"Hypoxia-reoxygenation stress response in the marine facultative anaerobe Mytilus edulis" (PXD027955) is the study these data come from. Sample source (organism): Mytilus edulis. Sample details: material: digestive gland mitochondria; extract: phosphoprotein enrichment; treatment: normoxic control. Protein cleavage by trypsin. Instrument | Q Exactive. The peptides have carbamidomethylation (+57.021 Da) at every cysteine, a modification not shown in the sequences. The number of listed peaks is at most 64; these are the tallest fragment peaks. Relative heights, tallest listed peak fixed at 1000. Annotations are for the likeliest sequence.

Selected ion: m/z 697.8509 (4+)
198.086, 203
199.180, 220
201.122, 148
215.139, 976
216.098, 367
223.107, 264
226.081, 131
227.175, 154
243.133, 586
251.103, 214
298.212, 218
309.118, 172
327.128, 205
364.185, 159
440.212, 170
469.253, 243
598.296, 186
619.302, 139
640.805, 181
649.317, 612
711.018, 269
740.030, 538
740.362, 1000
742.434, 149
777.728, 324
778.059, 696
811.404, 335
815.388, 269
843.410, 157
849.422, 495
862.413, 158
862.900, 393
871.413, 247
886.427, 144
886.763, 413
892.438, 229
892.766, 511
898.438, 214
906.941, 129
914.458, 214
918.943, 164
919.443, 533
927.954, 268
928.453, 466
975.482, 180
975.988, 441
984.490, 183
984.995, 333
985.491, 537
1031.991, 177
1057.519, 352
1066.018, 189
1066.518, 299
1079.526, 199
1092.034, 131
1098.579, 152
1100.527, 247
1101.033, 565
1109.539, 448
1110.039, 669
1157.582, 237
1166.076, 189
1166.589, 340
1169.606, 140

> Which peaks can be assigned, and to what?
int NT-H2O 198.09
int LS 201.12
a2 215.14
int NT 216.10
int SY-CO 223.11
b2 243.13
int SY 251.10
int LSY 364.19
b4-H2O 440.21
y3 469.25
y4 598.30
y9-NH3^2 640.81
y9^2 649.32
y16^3 711.02
y17^3 740.03
y17^3+i 740.36
y18^3 777.73
y18^3+i 778.06
y19^3 811.40
y20^3 849.42
y13-H2O^2 862.41
y13-NH3^2 862.90
y13^2 871.41
y21^3 892.44
y21^3+i 892.77
y14-H2O^2 918.94
y14-NH3^2 919.44
y14^2 927.95
y14^2+i 928.45
y15-H2O^2 975.48
y15-NH3^2 975.99
y15^2 984.49
y15^2+i 985.00
y16-NH3^2 1057.52
y16^2 1066.02
y16^2+i 1066.52
y17-H2O^2 1100.53
y17-NH3^2 1101.03
y17^2 1109.54
y17^2+i 1110.04
y18-NH3^2 1157.58
y18^2 1166.08

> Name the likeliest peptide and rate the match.
IENTLSYIISELDEREREEFFR
Chance of being right: 0.99
Further peaks fit a co-eluting peptide: LLAIAVGTDFTFK, charge 2, m/z 698.40; its peaks: b2 227.18, b3 298.21, y7 815.39, y8 914.46, y9 985.49, y10 1098.58